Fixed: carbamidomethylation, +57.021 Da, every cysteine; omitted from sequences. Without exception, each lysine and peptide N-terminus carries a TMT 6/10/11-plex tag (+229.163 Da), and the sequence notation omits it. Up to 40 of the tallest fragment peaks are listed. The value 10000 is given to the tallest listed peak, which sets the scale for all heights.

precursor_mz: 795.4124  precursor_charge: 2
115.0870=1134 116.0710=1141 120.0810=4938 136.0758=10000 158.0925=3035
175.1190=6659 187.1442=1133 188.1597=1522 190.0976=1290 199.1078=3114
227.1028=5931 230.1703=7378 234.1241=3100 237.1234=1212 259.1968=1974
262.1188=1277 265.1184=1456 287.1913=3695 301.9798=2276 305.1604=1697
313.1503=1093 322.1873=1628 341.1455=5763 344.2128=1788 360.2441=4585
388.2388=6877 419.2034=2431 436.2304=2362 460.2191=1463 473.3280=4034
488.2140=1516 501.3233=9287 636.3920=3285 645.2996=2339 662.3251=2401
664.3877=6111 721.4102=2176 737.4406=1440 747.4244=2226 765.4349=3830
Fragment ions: 175.1190 (y1 +R); 322.1873 (y2 +F); 436.2304 (y3 +N); 662.3251 (y5 +PE); 287.1913 (b1 +G); 388.2388 (b2 +T); 501.3233 (b3 +L); 664.3877 (b4 +Y); 765.4349 (b5 +T); 158.0925 (y1-NH3); 305.1604 (y2-NH3); 419.2034 (y3-NH3); 645.2996 (y5-NH3); 747.4244 (b5-H2O); 259.1968 (a1); 360.2441 (a2); 473.3280 (a3); 636.3920 (a4); 737.4406 (a5); 199.1078 (int. PE-CO); 227.1028 (int. PE); 234.1241 (int. NF-CO); 237.1234 (int. YT-CO); 262.1188 (int. NF); 265.1184 (int. YT); 341.1455 (int. PEN); 488.2140 (int. PENF); 120.0810 (imm F); 136.0758 (imm Y); 230.1703 (whole tag)
Best hit: GTLYTYPENFR, probability 99%
Modified residues: only the fixed ones
Molecular formula: C71[13C]4H109N16[15N]O21
Calculated mass: 1588.8088 Da
Intensity explained: 89%
Cleavages seen: 9 of 10
Protein match: Elongation factor 1-gamma (eEF1gamma, Q9NJH0)
Protein positions: 4-14
Species: Drosophila melanogaster
Precursor neutral mass: 1588.810 Da
Stretches of unproven order: P7-E8

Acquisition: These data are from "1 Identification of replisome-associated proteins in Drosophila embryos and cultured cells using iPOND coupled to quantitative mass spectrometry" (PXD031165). The sample analysed here came from Drosophila melanogaster. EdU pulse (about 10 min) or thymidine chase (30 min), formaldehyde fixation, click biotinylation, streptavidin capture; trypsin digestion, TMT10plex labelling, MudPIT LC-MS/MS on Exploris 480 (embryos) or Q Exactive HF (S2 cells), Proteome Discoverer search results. Sample conditions: material: whole embryos; time: 3-5 h after egg laying (post-MZT); extract: iPOND streptavidin pull-down of EdU-labelled nascent chromatin; multiplexed conditions: EdU pulse and thymidine chase replicates. Proteins were subjected to digestion with trypsin. Method used for fragmentation: HCD.